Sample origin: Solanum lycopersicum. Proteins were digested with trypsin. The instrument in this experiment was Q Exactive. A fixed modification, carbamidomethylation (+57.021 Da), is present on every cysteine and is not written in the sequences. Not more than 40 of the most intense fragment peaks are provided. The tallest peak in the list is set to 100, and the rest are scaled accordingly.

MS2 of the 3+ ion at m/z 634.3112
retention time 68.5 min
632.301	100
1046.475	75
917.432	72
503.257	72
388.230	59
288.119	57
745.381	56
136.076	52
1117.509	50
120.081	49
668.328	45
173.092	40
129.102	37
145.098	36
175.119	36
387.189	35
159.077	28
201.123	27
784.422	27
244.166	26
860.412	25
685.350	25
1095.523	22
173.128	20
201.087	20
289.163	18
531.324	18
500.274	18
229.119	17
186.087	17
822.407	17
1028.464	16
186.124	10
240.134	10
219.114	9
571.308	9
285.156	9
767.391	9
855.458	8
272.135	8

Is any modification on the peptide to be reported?
No, there is none to report.

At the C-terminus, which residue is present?
Arginine, written R.

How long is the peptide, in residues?
Peptide length = 18 residues.

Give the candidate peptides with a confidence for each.
TGEVIANVAEGDLEDVNR
Assignment confidence: almost certain, 99%
Not ruled out: n/a

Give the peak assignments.
159.08 b2 | 173.09 int(AE-CO) | 175.12 y1 | 186.09 int(AN) | 201.09 int(AE) | 201.12 int(EV-CO) | 229.12 int(EV) | 272.14 y2-NH3 | 285.16 int(ANV) | 288.12 b3 | 289.16 y2 | 387.19 b4 | 388.23 y3 | 500.27 b5 | 503.26 y4 | 571.31 b6 | 632.30 y5 | 668.33 b7-NH3 | 685.35 b7 | 745.38 y6 | 767.39 b8-NH3 | 784.42 b8 | 855.46 b9 | 860.41 y7 | 917.43 y8 | 1028.46 y9-H2O | 1046.48 y9 | 1117.51 y10

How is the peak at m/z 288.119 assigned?
That peak, m/z 288.119, is b3: the first 3 residues (TGE), charge 1+.

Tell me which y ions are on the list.
y1, y2, y3, y4, y5, y6, y7, y8, y9 and y10.